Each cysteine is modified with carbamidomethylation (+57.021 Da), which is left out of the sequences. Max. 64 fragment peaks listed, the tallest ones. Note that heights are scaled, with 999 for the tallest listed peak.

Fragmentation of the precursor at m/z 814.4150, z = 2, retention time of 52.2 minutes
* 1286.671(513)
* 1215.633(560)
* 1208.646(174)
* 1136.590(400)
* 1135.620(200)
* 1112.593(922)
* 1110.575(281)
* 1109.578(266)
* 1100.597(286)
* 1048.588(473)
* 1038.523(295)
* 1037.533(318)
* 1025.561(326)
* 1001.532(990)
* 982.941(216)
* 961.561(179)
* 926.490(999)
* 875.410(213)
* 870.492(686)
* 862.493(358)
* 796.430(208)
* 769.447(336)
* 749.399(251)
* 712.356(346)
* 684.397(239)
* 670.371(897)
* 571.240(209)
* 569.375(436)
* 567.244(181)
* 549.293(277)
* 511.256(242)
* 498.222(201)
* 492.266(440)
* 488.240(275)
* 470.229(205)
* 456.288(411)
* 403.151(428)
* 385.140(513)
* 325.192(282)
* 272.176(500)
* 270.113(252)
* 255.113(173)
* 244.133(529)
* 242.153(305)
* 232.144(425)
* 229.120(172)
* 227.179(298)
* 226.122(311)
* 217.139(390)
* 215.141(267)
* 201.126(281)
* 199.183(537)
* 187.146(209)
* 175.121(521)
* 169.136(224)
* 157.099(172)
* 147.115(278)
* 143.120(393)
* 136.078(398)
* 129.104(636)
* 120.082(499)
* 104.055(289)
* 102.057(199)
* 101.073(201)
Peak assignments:
* 175.121 = y1
* 492.266 = y4
* 549.293 = y5
* 712.356 = y6
* 926.490 = y8
* 1025.561 = y9
* 1112.593 = y10
* 403.151 = b4
* 862.493 = y8-CH4SO
* 961.561 = y9-CH4SO
* 1048.588 = y10-CH4SO
* 1208.646 = y11-NH3
* 270.113 = b3-H2O
* 385.140 = b4-H2O
* 498.222 = b5-H2O
* 102.057 = a1
* 104.055 = immonium M
* 136.078 = immonium Y
Call: EGTDISVITYGAM(+15.99)VR
Est. probability: 99%
Modifications: oxidation on M13
Chemical formula: C69H114N18O25S
Explained intensity: 31%
Cleavages seen: 8 of 14

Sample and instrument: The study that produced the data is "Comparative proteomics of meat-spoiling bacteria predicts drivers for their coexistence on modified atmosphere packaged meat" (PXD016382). Conditions of this sample: material: bacterial cells; medium: meat simulation medium; time: exponential growth phase. Proteolysis was carried out with trypsin. Measured on Q Exactive HF-X (HCD).